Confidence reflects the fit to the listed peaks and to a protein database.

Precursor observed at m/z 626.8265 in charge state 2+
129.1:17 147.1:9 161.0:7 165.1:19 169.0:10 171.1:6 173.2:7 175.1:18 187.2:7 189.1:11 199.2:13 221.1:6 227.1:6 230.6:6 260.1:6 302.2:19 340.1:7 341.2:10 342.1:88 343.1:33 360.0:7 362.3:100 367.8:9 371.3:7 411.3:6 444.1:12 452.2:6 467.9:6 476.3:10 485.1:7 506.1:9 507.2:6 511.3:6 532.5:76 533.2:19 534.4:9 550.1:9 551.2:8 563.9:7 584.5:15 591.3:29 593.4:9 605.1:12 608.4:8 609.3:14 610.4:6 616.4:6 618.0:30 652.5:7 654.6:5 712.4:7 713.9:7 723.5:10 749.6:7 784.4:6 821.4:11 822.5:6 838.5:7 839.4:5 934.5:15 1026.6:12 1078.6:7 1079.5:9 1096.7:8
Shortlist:
1. GMLIDATYGRR (99%)
Modified residues: none
Elemental formula: C53H89N17O16S
Calculated monoisotopic mass: 1251.6394 Da
Matched intensity: 39%
Cleavages seen: 6 of 10
Taxon: Ruminiclostridium cellulolyticum
Residues the ladder does not order: G1-M2, T7-R10
Marked peaks:
y6++ 362.3
y9++ 532.5
precursor-H2O++ 618.0
b3+ 302.2
y1+ 175.1
y8-NH3+ 934.5
y7-NH3+ 821.4
b2+ 189.1
y8++ 476.3
y6+ 723.5
y3-NH3+ 371.3
y5+ 652.5
y7+ 838.5
b10+ 1078.6
a2+ 161.0
b2-H2O+ 171.1
y7-NH3+ iso1 822.5

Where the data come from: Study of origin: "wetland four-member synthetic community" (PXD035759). Conditions of this sample: organism: Ruminiclostridium cellulolyticum + Desulfovibrio vulgaris + Methanospirillum hungatei + Methanosaeta concilii; strain: H10 + Hildenborough + JF-1 + GP6; material: cells (quad-culture cell pellet); medium: modified VM medium with 10 g/L cellulose. Digest: trypsin. Fragment spectra were generated by HCD and measured on LTQ Orbitrap Elite. MS2 resolution: low (0.5 m/z tolerance).